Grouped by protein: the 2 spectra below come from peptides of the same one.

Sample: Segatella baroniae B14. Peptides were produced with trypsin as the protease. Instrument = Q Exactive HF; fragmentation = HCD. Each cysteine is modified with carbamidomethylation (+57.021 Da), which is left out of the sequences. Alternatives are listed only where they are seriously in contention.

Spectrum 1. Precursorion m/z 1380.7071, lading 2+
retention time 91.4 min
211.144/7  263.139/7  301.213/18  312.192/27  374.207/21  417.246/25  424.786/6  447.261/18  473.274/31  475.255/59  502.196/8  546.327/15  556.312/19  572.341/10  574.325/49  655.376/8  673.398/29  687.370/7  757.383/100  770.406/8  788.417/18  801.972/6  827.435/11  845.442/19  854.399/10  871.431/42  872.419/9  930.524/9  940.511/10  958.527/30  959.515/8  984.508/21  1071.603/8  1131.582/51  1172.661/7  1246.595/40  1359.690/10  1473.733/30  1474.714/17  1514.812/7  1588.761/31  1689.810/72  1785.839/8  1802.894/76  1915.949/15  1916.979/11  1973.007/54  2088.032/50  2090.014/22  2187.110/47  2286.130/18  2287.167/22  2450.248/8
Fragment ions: 417.246 (y3 +IER), 757.383 (y6 +PQD), 871.431 (y7 +N), 984.508 (y8 +L), 1131.582 (y9 +F), 1246.595 (y10 +D), 1359.690 (y11 +I), 1473.733 (y12 +N), 1588.761 (y13 +D), 1689.810 (y14 +T), 1802.894 (y15 +I), 1973.007 (y17 +GI), 2088.032 (y18 +D), 2187.110 (y19 +V), 312.192 (b3 +TPL), 475.255 (b4 +Y), 574.325 (b5 +V), 673.398 (b6 +V), 788.417 (b7 +D), 845.442 (b8 +G), 958.527 (b9 +I), 1071.603 (b10 +I), 1172.661 (b11 +T), 1514.812 (b14 +DNI), 854.399 (y7-NH3), 556.312 (b5-H2O), 655.376 (b6-H2O), 770.406 (b7-H2O), 827.435 (b8-H2O), 940.511 (b9-H2O), 447.261 (a4), 546.327 (a5), 930.524 (a9), 211.144 (int. PL), 263.139 (int. YV), 374.207 (int. PLY), 473.274 (int. PLYV), 572.341 (int. PLYVV), 687.370 (int. PLYVVD)
Peptide candidates: {"TPLYVVDGIITDNIDFLNPQDIER": "confident, 99%"}

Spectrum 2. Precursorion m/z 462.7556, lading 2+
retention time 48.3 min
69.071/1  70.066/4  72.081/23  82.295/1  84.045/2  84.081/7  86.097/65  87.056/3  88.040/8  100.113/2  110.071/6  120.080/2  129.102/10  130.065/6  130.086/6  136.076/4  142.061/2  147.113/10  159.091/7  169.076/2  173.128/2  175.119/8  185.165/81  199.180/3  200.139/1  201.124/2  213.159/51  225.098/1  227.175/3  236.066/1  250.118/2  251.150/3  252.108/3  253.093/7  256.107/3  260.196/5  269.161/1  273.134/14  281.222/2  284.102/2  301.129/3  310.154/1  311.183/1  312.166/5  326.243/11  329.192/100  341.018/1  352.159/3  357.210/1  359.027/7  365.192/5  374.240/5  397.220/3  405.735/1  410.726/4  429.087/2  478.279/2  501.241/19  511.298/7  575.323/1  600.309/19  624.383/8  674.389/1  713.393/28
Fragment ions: 147.113 (y1 +K), 260.196 (y2 +L), 374.240 (y3 +N), 511.298 (y4 +H), 624.383 (y5 +L), 405.735 (y6++ +W), 301.129 (b2 +NW), 129.102 (y1-H2O), 130.086 (y1-NH3), 357.210 (y3-NH3), 397.220 (y6-NH3++), 284.102 (b2-NH3), 87.056 (a1), 273.134 (a2), 365.192 (int. LHN), 478.279 (int. LHNL), 84.081 (immonium K-NH3), 86.097 (immonium L/I), 110.071 (immonium H), 159.091 (immonium W)
Peptide candidates: {"NWLHNLK": "confident, 99%"}
Likely also present: VILVGDPGR, 2+, precursor 463.28. Ions: 175.119 (y1), 213.159 (b2), 326.243 (b3), 329.192 (y3), 501.241 (y5), 600.309 (y6), 713.393 (y7)

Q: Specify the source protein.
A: Outer membrane protein (PBR_0732, D8DT53).

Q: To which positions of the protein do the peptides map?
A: TPLYVVDGIITDNIDFLNPQDIER (177-200), NWLHNLK (654-660).

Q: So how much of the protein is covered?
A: The coverage comes to 31 of 1106 residues, or 3%.